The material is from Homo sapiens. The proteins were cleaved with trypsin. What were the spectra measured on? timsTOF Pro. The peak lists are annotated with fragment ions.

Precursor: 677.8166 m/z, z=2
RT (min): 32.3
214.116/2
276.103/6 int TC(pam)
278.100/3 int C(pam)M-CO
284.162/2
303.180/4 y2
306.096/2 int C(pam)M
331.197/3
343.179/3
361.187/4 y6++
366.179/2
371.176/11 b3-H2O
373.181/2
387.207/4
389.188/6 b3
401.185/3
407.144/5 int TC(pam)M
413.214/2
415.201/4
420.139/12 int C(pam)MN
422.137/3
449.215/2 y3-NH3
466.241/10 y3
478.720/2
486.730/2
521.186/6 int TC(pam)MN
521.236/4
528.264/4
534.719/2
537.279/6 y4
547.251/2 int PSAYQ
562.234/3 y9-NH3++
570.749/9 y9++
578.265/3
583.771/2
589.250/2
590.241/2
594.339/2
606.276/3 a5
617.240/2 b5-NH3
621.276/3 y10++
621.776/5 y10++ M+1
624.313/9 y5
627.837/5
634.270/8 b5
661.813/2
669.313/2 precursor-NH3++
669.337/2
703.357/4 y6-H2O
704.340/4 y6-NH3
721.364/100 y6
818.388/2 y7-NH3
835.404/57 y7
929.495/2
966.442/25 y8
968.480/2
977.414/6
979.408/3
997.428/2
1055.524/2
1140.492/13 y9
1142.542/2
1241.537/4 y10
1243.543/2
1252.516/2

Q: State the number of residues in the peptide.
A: Residue count: 11.

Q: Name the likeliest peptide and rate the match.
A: ITC(pam)MNPSAYQR
Confidence in the match: 0.99

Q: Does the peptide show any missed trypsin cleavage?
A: No, none.

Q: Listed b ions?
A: b3 and b5.

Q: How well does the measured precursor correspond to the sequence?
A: The expected m/z is 677.8157, making the error +1.3 ppm.